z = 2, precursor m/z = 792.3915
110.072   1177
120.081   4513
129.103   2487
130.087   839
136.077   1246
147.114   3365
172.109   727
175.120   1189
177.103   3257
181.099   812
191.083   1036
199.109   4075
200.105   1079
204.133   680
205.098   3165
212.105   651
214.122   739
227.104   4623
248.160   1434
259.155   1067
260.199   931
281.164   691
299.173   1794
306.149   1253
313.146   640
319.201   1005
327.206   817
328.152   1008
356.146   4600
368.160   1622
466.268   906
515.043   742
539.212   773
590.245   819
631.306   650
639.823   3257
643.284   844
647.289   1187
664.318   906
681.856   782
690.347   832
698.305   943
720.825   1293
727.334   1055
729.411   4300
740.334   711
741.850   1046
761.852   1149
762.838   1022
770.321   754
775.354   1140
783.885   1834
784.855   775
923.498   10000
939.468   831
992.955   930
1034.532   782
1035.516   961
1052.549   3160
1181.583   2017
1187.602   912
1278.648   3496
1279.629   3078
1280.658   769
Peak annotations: 147.114 is y1, 260.199 is y2, 729.411 is y7, 923.498 is y9, 1052.549 is y10, 1181.583 is y11, 1278.648 is y12, 639.823 is y12(2+), 690.347 is y13(2+), 205.098 is b2, 306.149 is b3, 129.103 is y1-H2O, 130.087 is y1-NH3, 1034.532 is y10-H2O, 1035.516 is y10-NH3, 631.306 is y12-NH3(2+), 643.284 is b6-H2O, 740.334 is b7-H2O, 177.103 is a2, 783.885 is precursor-NH3(2+), 181.099 is TP-H2O internal, 199.109 is TP internal, 227.104 is PE internal, 299.173 is NAL internal, 328.152 is TPE internal, 356.146 is PEE internal, 120.081 is imm F
Candidates, best first:
- GFTPEEPD[Dehydrated]GLNNALK [0.75]

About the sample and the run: The sample was taken from Saccharomyces cerevisiae. Conditions of this sample: material: mitochondria; genotype: fmp40 deletion; method: Orbitrap Exploris 480, DDA positive mode. Peptides were produced with trypsin as the protease. Note that fragmentation was by HCD.